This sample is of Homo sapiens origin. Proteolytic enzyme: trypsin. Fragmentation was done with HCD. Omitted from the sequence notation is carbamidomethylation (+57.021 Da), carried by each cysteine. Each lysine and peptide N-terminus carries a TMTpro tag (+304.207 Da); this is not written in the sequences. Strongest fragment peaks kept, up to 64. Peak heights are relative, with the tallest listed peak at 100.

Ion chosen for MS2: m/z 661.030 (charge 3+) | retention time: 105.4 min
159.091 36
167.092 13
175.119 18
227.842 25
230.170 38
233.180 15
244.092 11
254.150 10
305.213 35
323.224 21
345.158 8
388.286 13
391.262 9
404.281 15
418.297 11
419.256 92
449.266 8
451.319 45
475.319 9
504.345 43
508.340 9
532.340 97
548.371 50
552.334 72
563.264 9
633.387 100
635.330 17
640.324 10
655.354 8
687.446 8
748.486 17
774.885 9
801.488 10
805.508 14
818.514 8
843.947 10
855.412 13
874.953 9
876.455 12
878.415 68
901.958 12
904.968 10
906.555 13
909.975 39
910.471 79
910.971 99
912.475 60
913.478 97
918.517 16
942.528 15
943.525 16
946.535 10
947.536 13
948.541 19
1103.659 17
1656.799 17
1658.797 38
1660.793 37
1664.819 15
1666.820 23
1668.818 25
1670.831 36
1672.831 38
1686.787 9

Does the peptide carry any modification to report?
No, nothing to report.

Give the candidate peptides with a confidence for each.
GSGEQDWVNRPK
How sure: near certain

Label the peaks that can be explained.
552.334: y6++
878.415: b6
548.371: y2
451.319: y1
159.091: immonium W
305.213: tag ion
635.330: b4
1103.659: y6
801.488: y4-NH3
818.514: y4
655.354: parent-NH3+++
687.446: y3-NH3
449.266: b2

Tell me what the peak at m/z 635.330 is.
For m/z 635.330, the assignment is b4: the first 4 residues (GSGE), charge 1+.